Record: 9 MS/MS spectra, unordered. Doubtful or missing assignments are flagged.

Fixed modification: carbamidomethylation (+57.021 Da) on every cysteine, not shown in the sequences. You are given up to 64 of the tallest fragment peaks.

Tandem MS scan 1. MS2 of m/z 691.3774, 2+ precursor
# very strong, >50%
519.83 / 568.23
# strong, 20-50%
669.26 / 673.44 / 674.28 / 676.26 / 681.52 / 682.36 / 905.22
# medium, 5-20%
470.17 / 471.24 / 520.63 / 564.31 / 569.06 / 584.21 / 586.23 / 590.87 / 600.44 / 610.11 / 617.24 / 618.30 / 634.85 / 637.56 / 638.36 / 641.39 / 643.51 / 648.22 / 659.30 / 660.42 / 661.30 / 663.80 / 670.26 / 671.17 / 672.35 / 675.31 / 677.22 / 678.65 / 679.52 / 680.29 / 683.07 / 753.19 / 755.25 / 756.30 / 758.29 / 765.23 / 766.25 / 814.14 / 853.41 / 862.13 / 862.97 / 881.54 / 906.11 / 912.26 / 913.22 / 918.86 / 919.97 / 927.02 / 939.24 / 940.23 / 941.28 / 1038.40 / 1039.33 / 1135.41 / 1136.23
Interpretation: ITEPPNIFPTPR [80%]
Assigned peaks: 470.17 y4 | 519.83 y9(2+) | 584.21 y10(2+) | 617.24 y5 | 682.36 p-H2O(2+) | 765.23 b7 | 912.26 b8 | 1038.40 y9 | 1039.33 y9 M+1

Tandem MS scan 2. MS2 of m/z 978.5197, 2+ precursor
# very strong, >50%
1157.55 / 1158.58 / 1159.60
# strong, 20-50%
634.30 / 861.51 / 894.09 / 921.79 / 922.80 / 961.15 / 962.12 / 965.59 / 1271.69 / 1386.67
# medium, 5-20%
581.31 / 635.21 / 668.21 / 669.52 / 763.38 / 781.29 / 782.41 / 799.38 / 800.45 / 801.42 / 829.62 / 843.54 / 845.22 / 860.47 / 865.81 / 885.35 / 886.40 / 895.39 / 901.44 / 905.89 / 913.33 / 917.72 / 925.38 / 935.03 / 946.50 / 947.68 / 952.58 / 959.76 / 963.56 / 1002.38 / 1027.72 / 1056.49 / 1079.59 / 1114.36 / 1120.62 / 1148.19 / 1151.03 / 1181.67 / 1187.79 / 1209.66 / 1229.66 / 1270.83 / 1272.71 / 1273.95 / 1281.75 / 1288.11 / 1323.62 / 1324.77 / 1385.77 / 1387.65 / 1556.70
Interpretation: LGTEGLDLPSILIESDQR [90%]
Assigned peaks: 634.30 y5 | 635.21 y5 M+1 | 668.21 b7-H2O | 781.29 b8-H2O | 799.38 b8 | 860.47 y7 | 965.59 b10-H2O | 1157.55 y10 | 1209.66 b12 | 1270.83 y11 | 1385.77 y12

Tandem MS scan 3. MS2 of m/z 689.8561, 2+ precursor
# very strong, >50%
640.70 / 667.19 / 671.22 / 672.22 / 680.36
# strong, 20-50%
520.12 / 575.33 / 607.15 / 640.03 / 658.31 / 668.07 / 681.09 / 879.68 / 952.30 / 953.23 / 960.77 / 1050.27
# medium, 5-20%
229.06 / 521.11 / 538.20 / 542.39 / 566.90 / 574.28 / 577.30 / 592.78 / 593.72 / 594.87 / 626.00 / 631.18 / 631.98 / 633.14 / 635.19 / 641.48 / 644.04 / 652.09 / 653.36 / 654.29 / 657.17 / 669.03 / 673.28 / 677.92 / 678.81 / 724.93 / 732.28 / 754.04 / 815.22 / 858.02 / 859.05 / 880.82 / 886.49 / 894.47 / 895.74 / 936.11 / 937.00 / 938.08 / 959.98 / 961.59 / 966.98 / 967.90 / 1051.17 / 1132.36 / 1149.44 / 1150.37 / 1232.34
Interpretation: no peptide assigned

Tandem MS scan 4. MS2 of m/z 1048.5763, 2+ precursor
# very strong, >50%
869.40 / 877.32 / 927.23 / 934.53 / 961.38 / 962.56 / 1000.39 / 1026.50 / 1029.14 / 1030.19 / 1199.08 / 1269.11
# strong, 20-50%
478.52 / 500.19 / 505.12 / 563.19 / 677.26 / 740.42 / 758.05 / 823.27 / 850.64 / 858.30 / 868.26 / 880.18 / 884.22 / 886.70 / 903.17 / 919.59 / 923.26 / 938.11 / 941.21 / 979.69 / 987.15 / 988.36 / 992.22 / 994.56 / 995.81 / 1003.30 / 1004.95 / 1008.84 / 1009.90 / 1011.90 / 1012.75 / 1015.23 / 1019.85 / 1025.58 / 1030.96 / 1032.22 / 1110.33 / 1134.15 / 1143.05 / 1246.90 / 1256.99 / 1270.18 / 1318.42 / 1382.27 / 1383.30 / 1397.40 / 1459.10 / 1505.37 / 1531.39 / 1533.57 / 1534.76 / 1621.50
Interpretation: unknown

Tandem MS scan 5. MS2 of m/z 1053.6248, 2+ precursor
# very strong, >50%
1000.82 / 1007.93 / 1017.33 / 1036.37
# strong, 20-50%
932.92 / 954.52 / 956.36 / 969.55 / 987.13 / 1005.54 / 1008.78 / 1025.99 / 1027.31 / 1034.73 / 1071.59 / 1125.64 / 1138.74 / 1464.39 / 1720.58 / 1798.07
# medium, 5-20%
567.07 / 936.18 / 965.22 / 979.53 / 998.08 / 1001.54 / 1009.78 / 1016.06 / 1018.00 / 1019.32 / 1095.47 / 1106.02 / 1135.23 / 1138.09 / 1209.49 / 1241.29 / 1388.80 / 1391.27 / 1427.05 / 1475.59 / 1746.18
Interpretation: no peptide assigned

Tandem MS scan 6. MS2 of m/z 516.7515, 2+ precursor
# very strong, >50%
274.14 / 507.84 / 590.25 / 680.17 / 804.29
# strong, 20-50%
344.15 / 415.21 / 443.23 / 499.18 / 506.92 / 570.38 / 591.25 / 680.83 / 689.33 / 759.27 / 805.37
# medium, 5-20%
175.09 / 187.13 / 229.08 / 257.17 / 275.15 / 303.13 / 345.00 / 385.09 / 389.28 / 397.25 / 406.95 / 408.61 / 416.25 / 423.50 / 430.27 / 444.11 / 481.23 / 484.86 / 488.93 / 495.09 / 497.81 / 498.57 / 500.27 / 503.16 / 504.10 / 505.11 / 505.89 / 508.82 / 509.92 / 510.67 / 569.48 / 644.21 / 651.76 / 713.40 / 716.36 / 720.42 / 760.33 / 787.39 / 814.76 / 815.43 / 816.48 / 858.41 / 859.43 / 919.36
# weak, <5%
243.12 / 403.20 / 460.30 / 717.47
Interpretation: IDCWPSVR [50%]
Assigned peaks: 175.09 y1 | 229.08 b2 | 257.17 y2-NH3 | 274.14 y2 | 344.15 y3-NH3 | 389.28 b3 | 460.30 y7(2+) | 507.84 p-H2O(2+) | 759.27 b6 | 760.33 b6 M+1 | 787.39 y6-NH3 | 804.29 y6 | 805.37 y6 M+1 | 858.41 b7 | 859.43 b7 M+1 | 919.36 y7

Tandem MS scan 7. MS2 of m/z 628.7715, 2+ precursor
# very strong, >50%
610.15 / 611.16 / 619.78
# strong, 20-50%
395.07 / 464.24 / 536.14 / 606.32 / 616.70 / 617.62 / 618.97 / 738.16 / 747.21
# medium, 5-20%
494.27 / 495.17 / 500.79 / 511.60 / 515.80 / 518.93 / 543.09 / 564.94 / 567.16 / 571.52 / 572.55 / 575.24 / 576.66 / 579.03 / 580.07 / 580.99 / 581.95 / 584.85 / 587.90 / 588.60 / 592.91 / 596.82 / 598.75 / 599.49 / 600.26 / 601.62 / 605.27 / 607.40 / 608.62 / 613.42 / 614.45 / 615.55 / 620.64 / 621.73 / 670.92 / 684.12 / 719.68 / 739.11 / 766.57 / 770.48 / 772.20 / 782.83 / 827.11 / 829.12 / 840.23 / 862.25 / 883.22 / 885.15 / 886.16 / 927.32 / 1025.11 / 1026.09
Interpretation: GGAWM(ox)DEVYGR [90%]
Assigned peaks: 395.07 y3 | 494.27 y4 | 536.14 y8(2+) | 619.78 p-H2O(2+) | 738.16 y6 | 862.25 b8 | 885.15 y7

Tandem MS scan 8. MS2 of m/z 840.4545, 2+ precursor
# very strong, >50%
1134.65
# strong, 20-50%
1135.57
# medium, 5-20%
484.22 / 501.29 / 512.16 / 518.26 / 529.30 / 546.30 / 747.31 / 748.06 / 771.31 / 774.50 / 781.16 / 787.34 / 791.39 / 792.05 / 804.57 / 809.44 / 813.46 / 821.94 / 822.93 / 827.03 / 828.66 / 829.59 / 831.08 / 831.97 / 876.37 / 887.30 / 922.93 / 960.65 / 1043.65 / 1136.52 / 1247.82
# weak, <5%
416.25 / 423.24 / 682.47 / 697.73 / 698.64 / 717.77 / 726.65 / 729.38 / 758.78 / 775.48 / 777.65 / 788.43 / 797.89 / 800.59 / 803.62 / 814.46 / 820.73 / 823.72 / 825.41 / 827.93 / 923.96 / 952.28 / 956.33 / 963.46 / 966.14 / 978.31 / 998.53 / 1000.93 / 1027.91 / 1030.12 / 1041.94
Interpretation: FNGNIPDLSSLVYLK [55%]
Assigned peaks: 416.25 b4-NH3 | 423.24 y3 | 518.26 a5 | 529.30 b5-NH3 | 546.30 b5 | 809.44 y7 | 1134.65 y10 | 1135.57 y10 M+1 | 1247.82 y11

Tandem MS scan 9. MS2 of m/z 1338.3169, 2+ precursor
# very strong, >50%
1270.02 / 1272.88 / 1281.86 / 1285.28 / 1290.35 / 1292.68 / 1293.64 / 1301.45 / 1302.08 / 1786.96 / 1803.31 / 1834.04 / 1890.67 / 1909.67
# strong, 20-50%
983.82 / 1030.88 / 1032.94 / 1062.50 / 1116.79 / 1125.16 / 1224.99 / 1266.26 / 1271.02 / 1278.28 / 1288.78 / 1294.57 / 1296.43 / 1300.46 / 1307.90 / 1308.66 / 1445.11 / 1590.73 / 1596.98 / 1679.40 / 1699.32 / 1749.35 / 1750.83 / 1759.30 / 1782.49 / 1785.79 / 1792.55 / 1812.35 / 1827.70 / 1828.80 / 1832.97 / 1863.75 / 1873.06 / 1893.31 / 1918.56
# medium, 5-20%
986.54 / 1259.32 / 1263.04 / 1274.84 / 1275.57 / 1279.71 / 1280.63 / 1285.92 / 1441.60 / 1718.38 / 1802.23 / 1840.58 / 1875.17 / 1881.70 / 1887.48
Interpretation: QGGLQFVILKPILVAVTFLLYSKK [45%]
Assigned peaks: 1832.97 y16 | 1834.04 y16 M+1

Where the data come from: Sample source (organism): Ceratopteris richardii. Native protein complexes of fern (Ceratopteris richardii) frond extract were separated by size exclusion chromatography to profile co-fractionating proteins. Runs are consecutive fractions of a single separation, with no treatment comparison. Enzymatic digestion was performed using trypsin. The instrument in this experiment was Orbitrap Fusion. MS2 resolution: low (0.5 m/z tolerance).